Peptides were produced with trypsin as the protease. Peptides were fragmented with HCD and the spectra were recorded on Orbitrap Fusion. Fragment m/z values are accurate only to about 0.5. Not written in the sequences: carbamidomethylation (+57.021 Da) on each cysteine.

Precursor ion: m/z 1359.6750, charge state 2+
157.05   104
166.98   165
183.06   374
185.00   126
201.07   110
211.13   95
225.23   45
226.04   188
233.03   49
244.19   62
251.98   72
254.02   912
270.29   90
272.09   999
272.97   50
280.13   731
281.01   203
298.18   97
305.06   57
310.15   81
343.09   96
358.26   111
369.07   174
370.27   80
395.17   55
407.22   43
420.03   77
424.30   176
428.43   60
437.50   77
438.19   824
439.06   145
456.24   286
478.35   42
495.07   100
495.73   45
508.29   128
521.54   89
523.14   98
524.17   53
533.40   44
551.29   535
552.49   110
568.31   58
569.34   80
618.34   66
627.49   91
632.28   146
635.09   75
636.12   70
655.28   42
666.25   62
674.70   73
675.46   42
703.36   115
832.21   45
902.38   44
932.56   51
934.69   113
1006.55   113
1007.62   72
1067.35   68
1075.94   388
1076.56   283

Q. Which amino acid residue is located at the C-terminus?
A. Lysine, i.e. K.

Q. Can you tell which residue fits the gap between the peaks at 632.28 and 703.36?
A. Measured gap 71.08 versus residue mass 71.04: a match to alanine (A).

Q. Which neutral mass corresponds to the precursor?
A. In daltons, 2717.335, from (m/z − 1.00728) × 2.

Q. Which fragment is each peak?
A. 310.15 y(2)+ +YK, 424.30 y(3)+ +N, 632.28 y(5)+ +HA, 703.36 y(6)+ +A, 1006.55 y(9)+ +SSE, 1075.94 y(19)++, 201.07 b(2)+ +[+42.0106]-AS, 272.09 b(3)+ +A, 369.07 b(4)+ +P, 456.24 b(5)+ +S, 569.34 b(6)+ +L, 666.25 b(7)+ +P, 407.22 y(3)-NH3+, 902.38 y(8)-NH3+, 183.06 b(2)-H2O+, 254.02 b(3)-H2O+, 438.19 b(5)-H2O+, 551.29 b(6)-H2O+, 244.19 a(3)+, 439.06 b(5)-H2O+ isotope, 1007.62 y(9)+ isotope

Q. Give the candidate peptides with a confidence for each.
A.
1. [+42.0106]-ASAPSLPLFYNGLEPLSSEAHANYK (99%)

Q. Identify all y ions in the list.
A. y2, y3, y5, y6, y9 and y19.